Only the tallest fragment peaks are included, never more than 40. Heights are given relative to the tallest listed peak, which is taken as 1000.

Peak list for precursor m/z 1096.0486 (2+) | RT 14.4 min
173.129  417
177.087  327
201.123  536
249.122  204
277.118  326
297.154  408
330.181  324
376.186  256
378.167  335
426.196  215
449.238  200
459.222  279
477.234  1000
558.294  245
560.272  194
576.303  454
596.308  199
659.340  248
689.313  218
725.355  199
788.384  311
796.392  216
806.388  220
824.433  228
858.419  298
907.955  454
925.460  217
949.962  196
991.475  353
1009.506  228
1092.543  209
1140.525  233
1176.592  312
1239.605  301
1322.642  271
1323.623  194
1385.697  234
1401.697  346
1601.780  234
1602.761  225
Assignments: 177.087 -> y2 +TG; 1385.697 -> y14; 201.123 -> b2 +VT; 477.234 -> b4 +FE; 576.303 -> b5 +V; 806.388 -> b7 +TE; 991.475 -> b9 +GQ; 1176.592 -> b11 +KG; 1401.697 -> b13 +PQ; 1601.780 -> b15 +AE; 858.419 -> b16(2+) +N; 907.955 -> b17(2+) +V; 330.181 -> b3-H2O; 459.222 -> b4-H2O; 558.294 -> b5-H2O; 659.340 -> b6-H2O; 788.384 -> b7-H2O; 949.962 -> b18-NH3(2+); 173.129 -> a2; 449.238 -> a4; 249.122 -> int TF; 277.118 -> int FE; 297.154 -> int PQA; 376.186 -> int FEV; 378.167 -> int TFE; 426.196 -> int PQAE
Best candidate: VTFEVTEGQKGPQAENVTVTG
Certainty: 0.99
Mods: none
Formula: C94H151N25O35
Calculated monoisotopic mass: 2190.0804 Da
Precursor error: +1.0 ppm
Share of listed intensity explained: 74%
Backbone bonds with an ion: 11 of 20
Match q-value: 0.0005
Observed mass: 2190.083 Da
Order not fixed by the main ion series: V1-T2, F3-E4, T6-E7, G8-Q9, K10-G11, P12-Q13, A14-E15, T18-V19, T20-G21

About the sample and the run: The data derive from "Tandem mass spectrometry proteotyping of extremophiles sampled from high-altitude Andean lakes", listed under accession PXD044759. Environmental isolates cultivated from high-altitude Andean lakes were identified by tandem mass spectrometry proteotyping and compared with 16S rRNA gene sequencing. This dataset holds the shotgun proteome of isolate SS13, a potential new genus related to Chromatiaceae/Alteromonadaceae, searched against a Rheinheimera pan-proteome and its own genome-derived database. Sample conditions: organism: unclassified Chromatiaceae bacterium; strain: isolate SS13; material: cells. The proteins were cleaved with trypsin. Which instrument? Q Exactive HF.